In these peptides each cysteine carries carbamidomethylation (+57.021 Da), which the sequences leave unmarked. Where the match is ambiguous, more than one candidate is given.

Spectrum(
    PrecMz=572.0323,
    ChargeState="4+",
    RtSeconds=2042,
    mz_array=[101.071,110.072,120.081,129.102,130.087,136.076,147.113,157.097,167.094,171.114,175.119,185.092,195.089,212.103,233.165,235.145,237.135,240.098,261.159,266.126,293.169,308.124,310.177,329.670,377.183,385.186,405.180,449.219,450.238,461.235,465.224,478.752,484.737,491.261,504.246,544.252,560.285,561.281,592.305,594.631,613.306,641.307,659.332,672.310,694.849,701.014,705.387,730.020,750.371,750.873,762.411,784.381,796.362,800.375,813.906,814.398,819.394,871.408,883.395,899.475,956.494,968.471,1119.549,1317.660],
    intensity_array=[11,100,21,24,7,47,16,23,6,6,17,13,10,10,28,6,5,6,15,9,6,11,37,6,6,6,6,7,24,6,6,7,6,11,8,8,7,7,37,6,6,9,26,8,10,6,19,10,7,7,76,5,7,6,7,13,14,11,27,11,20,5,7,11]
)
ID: PSGYVHQQAPTYGHGLTSTQR, almost certain
Mods: none; Calculated monoisotopic mass: 2284.0985 Da; Matched intensity: 69%; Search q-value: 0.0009; Source protein: Mediator of RNA polymerase II transcription subunit 12 (MED12, Q93074); Protein positions: 1995-2015; Order not shown by the fragments: G3-Y4, P10-T11, S18-Q20
Identified fragments: imm(Q) at 101.071, imm(H) at 110.072, imm(Y) at 136.076, a2+ at 157.097, int(GH-CO) at 167.094, int(GL) at 171.114, y1+ at 175.119, b2+ at 185.092, int(GH) at 195.089, int(VH) at 237.135, int(HQ) at 266.126, int(SGY) at 308.124, a4+ at 377.183, b7++ at 385.186, b4+ at 405.180, b8++ at 449.219, y8++ at 450.238, int(HQQA) at 465.224, y9++ at 478.752, b9++ at 484.737, y4+ at 491.261, b5+ at 504.246, y10++ at 560.285, y5+ at 592.305, y16+++ at 594.631, b6+ at 641.307, y12++ at 659.332, y13++ at 694.849, y19+++ at 701.014, y6+ at 705.387, y20+++ at 730.020, y14-NH3++ at 750.371, y14-NH3++ isotope at 750.873, y7+ at 762.411, y15-H2O++ at 813.906, y15-NH3++ at 814.398, y8+ at 899.475, y9+ at 956.494, b9+ at 968.471, y10+ at 1119.549, y12+ at 1317.660

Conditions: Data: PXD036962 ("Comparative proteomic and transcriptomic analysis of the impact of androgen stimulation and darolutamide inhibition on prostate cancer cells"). Origin (species): Homo sapiens. Sample details: strain: VCaP; material: prostate cancer cell line. Digestion of the proteins employed trypsin. Data were collected with HCD fragmentation on Q Exactive Plus.